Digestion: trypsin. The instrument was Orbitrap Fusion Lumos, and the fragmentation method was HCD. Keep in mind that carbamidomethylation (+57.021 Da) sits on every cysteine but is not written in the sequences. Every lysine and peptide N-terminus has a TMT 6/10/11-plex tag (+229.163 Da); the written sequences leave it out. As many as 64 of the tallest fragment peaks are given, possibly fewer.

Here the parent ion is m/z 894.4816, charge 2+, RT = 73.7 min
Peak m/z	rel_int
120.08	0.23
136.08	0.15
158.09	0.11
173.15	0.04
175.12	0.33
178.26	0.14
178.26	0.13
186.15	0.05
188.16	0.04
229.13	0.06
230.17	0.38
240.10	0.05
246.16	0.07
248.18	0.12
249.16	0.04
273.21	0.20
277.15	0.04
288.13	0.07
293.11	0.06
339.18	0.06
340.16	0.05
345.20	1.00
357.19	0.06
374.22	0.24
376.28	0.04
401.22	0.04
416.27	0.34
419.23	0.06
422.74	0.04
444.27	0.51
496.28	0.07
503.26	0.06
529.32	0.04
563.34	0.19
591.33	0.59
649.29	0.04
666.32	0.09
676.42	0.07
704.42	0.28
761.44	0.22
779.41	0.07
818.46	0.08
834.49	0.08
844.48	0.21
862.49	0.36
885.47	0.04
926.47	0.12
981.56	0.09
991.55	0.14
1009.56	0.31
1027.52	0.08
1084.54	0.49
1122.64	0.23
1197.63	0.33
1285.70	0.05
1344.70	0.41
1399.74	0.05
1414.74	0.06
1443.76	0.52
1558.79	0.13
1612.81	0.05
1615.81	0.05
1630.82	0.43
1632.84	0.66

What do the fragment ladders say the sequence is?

Precursor (2+) at m/z 894.4816: neutral mass 1786.949 Da.

y series read C-terminus first; origin at water plus a proton (19.018):
y1 175.12: +156.10 = R
y2 246.16: +71.04 = A
y3 374.22: +128.06 = Q
y4 503.26: +129.04 = E
y5 666.32: +163.06 = Y
y6 779.41: +113.09 = L/I
y7 926.47: +147.06 = F
y8 1027.52: +101.05 = T
y9 1084.54: +57.02 = G
y10 1197.63: +113.09 = L/I
y11 1344.70: +147.07 = F
y12 1443.76: +99.06 = V
Spacing between the final y ion and MH+: 344.20 = D with the terminal +229.16

Series: b; read from: N-terminus; start: a proton (1.007):
b1 345.20: +344.19 = D with the terminal +229.16
b2 444.27: +99.07 = V
b3 591.33: +147.06 = F
b4 704.42: +113.09 = L/I
b5 761.44: +57.02 = G
b6 862.49: +101.05 = T
b7 1009.56: +147.07 = F
b8 1122.64: +113.08 = L/I
b9 1285.70: +163.06 = Y
b10 1414.74: +129.04 = E
(MH+ - H2O) less the final b ion: 355.21 = an unresolved gap

DVFLGTFLYEQAR, calculated mass 1786.946 Da, is the peptide that was matched. The mass differences alone cannot distinguish L from I.

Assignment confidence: very high, 99%
Peak annotations: 345.20 (b1); 591.33 (b3); 1443.76 (y12); 444.27 (b2); 1084.54 (y9); 1344.70 (y11); 230.17 (cleaved tag); 862.49 (b6); 416.27 (a2); 175.12 (y1); 1197.63 (y10); 1009.56 (b7); 704.42 (b4); 374.22 (y3); 120.08 (immonium F); 1122.64 (b8); 761.44 (b5); 844.48 (b6-H2O); 563.34 (a3); 136.08 (immonium Y); 991.55 (b7-H2O); 926.47 (y7); 158.09 (y1-NH3); 666.32 (y5); 981.56 (a7); 834.49 (a6); 1027.52 (y8); 676.42 (a4); 246.16 (y2); 779.41 (y6); 229.13 (y2-NH3); 419.23 (int FLGT); 1414.74 (b10); 357.19 (y3-NH3); 503.26 (y4); 293.11 (int YE); 1285.70 (b9); 649.29 (y5-NH3); 249.16 (int LY-CO); 277.15 (int LY); 885.47 (prec-H2O^2+)